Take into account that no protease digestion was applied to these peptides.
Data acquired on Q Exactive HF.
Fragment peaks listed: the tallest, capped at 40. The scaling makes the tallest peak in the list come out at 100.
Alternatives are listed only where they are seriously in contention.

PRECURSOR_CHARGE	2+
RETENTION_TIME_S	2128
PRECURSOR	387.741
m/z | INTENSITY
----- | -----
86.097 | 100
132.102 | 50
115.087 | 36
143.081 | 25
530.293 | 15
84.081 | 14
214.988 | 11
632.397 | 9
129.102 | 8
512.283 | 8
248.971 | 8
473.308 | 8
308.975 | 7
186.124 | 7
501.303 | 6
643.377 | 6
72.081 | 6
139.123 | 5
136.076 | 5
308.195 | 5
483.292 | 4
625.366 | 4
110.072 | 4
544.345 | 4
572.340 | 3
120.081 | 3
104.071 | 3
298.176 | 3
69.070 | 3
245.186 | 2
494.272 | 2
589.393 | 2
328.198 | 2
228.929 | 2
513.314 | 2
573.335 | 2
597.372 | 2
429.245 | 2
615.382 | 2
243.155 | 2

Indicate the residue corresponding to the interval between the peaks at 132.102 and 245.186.
The residue mass of leucine or isoleucine (L/I) is 113.084, which matches the gap of 113.084.

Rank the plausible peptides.
AAGKTTIL
Confidence: near certain

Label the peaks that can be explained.
132.102: y1 | 245.186: y2 | 632.397: y6 | 143.081: b2 | 328.198: b4 | 429.245: b5 | 530.293: b6 | 643.377: b7 | 512.283: b6-H2O | 625.366: b7-H2O | 115.087: a2 | 615.382: a7 | 186.124: internal GK | 84.081: imm K-NH3 | 86.097: imm L/I

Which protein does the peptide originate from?
ADP-ribosylation factor 1 (ARF1, P84077, Homo sapiens), residues 27 to 34; number of other genes with the same peptide: 4.

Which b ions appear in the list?
b2, b4, b5, b6 and b7.

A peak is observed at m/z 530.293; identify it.
m/z 530.293 is due to b6, that is, the first 6 residues (AAGKTT), charge 1+.

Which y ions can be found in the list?
y1, y2 and y6.